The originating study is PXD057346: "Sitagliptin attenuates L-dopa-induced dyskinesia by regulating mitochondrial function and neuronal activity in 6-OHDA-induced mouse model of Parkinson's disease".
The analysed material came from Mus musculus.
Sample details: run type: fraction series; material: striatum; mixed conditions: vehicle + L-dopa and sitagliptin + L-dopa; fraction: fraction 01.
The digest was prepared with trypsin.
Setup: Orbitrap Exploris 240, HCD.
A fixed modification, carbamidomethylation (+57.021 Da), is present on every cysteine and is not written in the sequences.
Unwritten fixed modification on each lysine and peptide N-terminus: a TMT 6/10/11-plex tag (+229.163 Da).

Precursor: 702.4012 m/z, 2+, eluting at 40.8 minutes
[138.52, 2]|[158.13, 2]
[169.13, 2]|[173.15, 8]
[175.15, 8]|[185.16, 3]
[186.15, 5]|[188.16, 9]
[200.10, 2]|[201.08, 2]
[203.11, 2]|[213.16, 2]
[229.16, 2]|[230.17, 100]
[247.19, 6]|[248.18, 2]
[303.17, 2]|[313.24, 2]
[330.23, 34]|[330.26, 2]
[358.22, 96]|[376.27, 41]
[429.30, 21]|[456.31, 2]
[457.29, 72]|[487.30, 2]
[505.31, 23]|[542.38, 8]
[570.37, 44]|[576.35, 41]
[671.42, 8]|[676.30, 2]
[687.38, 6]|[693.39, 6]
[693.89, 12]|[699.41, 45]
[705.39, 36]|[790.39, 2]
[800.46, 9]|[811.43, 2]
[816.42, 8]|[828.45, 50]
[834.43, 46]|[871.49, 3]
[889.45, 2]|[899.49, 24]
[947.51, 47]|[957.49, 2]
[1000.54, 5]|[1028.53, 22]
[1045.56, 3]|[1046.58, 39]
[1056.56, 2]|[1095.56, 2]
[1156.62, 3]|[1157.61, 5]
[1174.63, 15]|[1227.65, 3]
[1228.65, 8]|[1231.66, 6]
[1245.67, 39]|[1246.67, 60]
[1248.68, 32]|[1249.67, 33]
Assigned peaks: 376.27 [y1 +K] | 505.31 [y2 +E] | 576.35 [y3 +A] | 705.39 [y4 +E] | 834.43 [y5 +E] | 947.51 [y6 +I] | 1046.58 [y7 +V] | 358.22 [b1 +Q] | 457.29 [b2 +V] | 570.37 [b3 +I] | 699.41 [b4 +E] | 828.45 [b5 +E] | 899.49 [b6 +A] | 1028.53 [b7 +E] | 487.30 [y2-H2O] | 687.38 [y4-H2O] | 816.42 [y5-H2O] | 811.43 [b5-NH3] | 330.23 [a1] | 429.30 [a2] | 542.38 [a3] | 671.42 [a4] | 800.46 [a5] | 871.49 [a6] | 1000.54 [a7] | 693.39 [precursor-H2O(2+)] | 693.89 [precursor-NH3(2+)] | 185.16 [VI-CO internal] | 201.08 [EA internal] | 213.16 [VI internal] | 230.17 [whole tag]
Putative peptide: QVIEEAEK, very strong
Modifications: only the fixed ones
Calculated mass: 1402.8073 Da
Intensity explained: 76%
Bond coverage: 7 of 7
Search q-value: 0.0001
Protein: Diacylglycerol kinase eta (Dgkh, D3YXJ0)
Residues: 627-634
Protein's organism: Mus musculus
Residues whose order the peaks leave open: none